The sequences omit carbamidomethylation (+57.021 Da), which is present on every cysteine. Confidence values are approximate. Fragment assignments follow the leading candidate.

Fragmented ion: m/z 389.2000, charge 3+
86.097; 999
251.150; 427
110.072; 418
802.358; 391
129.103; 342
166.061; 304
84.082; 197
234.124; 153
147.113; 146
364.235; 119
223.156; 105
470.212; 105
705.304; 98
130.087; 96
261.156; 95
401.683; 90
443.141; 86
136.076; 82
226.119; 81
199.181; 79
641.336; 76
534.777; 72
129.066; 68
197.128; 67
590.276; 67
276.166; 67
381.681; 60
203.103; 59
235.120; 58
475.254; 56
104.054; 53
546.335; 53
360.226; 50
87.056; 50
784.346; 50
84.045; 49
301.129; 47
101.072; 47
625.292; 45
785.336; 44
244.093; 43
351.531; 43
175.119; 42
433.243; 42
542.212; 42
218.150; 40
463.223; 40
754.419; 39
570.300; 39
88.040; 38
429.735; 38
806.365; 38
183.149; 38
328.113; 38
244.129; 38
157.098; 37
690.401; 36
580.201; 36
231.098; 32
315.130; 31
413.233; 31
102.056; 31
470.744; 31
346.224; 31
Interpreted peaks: y1 at 147.113, y2 at 261.156, y3 at 360.226, y4 at 475.254, y5 at 590.276, y6 at 705.304, y7 at 802.358, y7^2+ at 401.683, y8^2+ at 470.212, b3 at 364.235, b7 at 806.365, y1-H2O at 129.103, y1-NH3 at 130.087, y2-NH3 at 244.129, y7-H2O at 784.346, y7-NH3 at 785.336, b3-H2O at 346.224, a2 at 199.181, internal-IH-CO at 223.156, internal-HP at 235.120, internal-IH at 251.150, internal-PN(+0.98)D at 328.113, internal-PN(+0.98)DD at 443.141, internal-IHPN(+0.98) at 463.223, internal-PN(+0.98)DDV at 542.212, immonium K-NH3 at 84.082, immonium L/I at 86.097, immonium N at 87.056, immonium D at 88.040, immonium H at 110.072
Leading candidate: LIHPN(+0.98)DDVNK (confidence 0.99)
Formula: C50H80N14O18
Share of listed intensity explained: 69%
Bond coverage: 8 of 9
Species: Photorhabdus laumondii
Neutral mass: 1164.578 Da

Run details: Derived from Photorhabdus laumondii. Cleavage enzyme: trypsin. Spectra from Q Exactive.